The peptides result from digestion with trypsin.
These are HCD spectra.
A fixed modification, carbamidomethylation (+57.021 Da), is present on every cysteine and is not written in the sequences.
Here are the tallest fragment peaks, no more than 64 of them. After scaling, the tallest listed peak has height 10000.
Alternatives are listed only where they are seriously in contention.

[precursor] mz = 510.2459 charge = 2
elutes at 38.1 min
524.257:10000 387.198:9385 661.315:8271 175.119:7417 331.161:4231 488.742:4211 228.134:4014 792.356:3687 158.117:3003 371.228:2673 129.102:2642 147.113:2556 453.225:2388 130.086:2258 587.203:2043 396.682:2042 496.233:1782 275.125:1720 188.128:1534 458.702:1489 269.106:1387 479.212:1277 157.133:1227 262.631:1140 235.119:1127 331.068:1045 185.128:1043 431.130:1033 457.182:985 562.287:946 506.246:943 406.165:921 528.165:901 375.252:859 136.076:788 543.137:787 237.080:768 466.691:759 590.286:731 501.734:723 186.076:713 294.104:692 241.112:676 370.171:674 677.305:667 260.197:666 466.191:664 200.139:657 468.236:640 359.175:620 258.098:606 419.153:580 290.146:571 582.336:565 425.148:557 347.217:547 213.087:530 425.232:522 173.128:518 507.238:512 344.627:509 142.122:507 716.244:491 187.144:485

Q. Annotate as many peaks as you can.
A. 175.119: y1 +R, 290.146: y2 +D, 387.198: y3 +P, 524.257: y4 +H, 262.631: y4^2, 661.315: y5 +H, 331.161: y5^2, 792.356: y6 +M, 396.682: y6^2, 453.225: y7^2 +L, 228.134: b2 +[Carbamyl]-AL, 359.175: b3 +M, 496.233: b4 +H, 370.171: y3-NH3, 506.246: y4-H2O, 200.139: a2, 468.236: a4, 501.734: p-NH3^2, 213.087: int(PD), 235.119: int(HP), 241.112: int(MH-CO), 269.106: int(MH), 275.125: int(HH), 406.165: int(MHH)

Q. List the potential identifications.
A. [Carbamyl]-ALMHHPDR
How sure: 0.99

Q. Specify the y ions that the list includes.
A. y1, y2, y3, y4, y5, y6 and y7.

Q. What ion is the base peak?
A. At m/z 524.257: y4, corresponding to the last 4 residues (HPDR), charge 1+.

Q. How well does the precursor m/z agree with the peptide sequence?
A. We calculate m/z 510.2456, so the error is +0.6 ppm.

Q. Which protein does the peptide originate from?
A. DnaJ homolog subfamily C member 7 (DNAJC7, Q99615), residues 405 to 412.